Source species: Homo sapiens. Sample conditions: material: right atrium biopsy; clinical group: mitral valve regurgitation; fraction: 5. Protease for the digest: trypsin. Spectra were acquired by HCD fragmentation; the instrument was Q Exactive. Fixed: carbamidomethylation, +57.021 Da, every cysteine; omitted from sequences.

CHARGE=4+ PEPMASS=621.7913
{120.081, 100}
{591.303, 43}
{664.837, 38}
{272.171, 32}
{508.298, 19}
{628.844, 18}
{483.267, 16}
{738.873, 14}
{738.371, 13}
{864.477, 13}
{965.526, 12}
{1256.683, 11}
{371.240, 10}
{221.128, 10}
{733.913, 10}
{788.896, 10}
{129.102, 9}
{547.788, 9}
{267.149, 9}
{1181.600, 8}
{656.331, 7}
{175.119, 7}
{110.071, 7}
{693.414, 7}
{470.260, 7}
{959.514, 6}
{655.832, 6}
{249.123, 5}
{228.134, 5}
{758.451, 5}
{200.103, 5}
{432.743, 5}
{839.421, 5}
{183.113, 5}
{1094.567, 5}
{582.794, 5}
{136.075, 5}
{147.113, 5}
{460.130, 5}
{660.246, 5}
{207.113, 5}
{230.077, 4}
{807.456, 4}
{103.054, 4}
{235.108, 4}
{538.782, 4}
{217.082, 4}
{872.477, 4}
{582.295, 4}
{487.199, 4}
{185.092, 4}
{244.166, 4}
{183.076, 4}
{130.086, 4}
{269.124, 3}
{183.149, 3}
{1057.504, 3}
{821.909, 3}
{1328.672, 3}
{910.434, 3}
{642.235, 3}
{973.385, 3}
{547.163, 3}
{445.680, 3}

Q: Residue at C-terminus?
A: R, arginine.

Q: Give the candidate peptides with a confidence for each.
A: INDDDSFTTFFSETGNGKHVPR
Est. probability: 99%
Close rivals: none found

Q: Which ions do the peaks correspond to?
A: imm H 110.07, imm F 120.08, y1 175.12, int SF-28 207.11, int SE 217.08, int FT-28 221.13, b2 228.13, int ND 230.08, int SF 235.11, int FT 249.12, y2 272.17, y3 371.24, y8(2+) 432.74, int NDDD 460.13, y9(2+) 483.27, y4 508.30, y10-18(2+) 538.78, y10(2+) 547.79, y11-18(2+) 582.30, y11-17(2+) 582.79, y11(2+) 591.30, b6-18 642.24, y12-18(2+) 655.83, y12-17(2+) 656.33, b6 660.25, y12(2+) 664.84, y6 693.41, y13(2+) 738.37, y13(2+) isotope 738.87, y14(2+) 788.90, y7 807.46, y15(2+) 839.42, y8 864.48, y9 965.53, y10 1094.57, y11 1181.60, y12 1328.67

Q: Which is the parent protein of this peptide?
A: Tubulin alpha-8 chain (TUBA8, Q9NY65), residues 43 to 64.